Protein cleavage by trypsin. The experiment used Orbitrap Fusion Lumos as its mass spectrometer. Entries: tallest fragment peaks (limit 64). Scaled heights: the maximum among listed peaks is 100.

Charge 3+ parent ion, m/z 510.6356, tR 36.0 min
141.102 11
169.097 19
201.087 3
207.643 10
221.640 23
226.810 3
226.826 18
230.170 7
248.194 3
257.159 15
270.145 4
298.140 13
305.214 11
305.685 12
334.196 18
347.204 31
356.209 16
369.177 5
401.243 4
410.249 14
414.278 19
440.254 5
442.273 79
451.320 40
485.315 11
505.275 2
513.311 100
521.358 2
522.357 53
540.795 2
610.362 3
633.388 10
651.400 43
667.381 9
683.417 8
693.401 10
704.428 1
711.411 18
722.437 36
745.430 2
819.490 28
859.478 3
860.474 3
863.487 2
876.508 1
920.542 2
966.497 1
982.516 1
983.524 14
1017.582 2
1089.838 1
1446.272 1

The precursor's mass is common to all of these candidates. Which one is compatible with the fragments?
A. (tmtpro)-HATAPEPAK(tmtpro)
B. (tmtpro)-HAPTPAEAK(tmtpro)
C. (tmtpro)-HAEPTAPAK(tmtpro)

Chosen: B ((tmtpro)-HAPTPAEAK(tmtpro)). b and y ions with a match: 7 for A, 17 for B and 7 for C.

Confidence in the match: very strong
Marked peaks:
451.320: y1
522.357: y2
651.400: y3
722.437: y4
819.490: y5
410.249: y5²⁺
920.542: y6
1017.582: y7
442.273: b1
221.640: b1²⁺
513.311: b2
257.159: b2²⁺
610.362: b3
305.685: b3²⁺
711.411: b4
356.209: b4²⁺
440.254: b6²⁺
633.388: y3-H2O
704.428: y4-H2O
401.243: y5-H2O²⁺
693.401: b4-H2O
347.204: b4-H2O²⁺
414.278: a1
485.315: a2
683.417: a4
141.102: AP-CO internal
169.097: AP internal
201.087: AE internal
270.145: APT internal
298.140: PAE internal
369.177: PAEA internal
305.214: cleaved tag